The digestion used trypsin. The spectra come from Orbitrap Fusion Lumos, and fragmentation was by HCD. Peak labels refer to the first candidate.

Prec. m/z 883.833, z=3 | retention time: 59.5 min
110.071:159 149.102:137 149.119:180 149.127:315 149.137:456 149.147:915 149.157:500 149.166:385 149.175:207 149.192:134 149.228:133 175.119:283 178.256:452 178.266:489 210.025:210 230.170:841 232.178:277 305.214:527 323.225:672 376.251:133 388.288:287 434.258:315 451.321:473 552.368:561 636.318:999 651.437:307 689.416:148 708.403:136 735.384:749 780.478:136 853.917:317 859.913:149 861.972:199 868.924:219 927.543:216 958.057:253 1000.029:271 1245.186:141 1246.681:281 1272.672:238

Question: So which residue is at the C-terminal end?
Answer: K, lysine.

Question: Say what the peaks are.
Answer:
451.321,y1
552.368,y2
651.437,y3
780.478,y4
927.543,y5
1272.672,y8
958.057,y11^2
434.258,b1
636.318,b3
735.384,b4
689.416,b7^2
861.972,b10^2
1000.029,b12^2
305.214,cleaved tag

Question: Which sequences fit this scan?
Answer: (tmtpro)-ESDVPLK(tmtpro)SEEFEVTK(tmtpro)
Conf.: secure
Competing matches: none in contention

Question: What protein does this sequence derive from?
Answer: Myeloid-derived growth factor (Mydgf, Q9CPT4), residues 124 to 138.